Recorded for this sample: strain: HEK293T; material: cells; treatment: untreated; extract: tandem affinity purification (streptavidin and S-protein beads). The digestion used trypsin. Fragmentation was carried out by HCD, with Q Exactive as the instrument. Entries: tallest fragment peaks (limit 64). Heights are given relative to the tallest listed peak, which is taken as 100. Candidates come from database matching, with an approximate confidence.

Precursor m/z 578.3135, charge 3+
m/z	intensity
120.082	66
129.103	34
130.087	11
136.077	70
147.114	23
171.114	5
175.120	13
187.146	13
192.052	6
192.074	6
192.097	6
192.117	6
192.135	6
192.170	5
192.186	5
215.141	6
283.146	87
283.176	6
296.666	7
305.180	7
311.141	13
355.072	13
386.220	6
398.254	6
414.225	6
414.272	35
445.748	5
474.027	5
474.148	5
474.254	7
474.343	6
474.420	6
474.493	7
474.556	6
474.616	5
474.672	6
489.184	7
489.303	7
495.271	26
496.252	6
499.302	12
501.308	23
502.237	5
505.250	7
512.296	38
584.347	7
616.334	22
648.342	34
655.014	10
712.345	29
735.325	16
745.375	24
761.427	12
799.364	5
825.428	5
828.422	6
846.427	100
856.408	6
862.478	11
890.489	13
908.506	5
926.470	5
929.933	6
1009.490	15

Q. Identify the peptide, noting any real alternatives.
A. QLRNPPTTIGM[+15.9949]M[+15.9949]TLK
Estimated confidence: confident
Close rivals: none in contention

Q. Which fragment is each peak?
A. y1 at 147.114, y6 at 712.345, y7 at 825.428, y8 at 926.470, b3 at 398.254, b4 at 512.296, b5²⁺ at 305.180, b8 at 908.506, y1-H2O at 129.103, y1-NH3 at 130.087, y6-CH4SO at 648.342, y7-CH4SO at 761.427, y8-CH4SO at 862.478, b4-NH3 at 495.271, b5-NH3²⁺ at 296.666, b8-H2O at 890.489, b8-H2O²⁺ at 445.748
Apparently also in the isolation window: FYTEDSPGLK (2+, m/z 578.79): b2 at 311.141, y4 at 414.272, y5 at 501.308, y6 at 616.334, y7 at 745.375, y8 at 846.427, y9 at 1009.490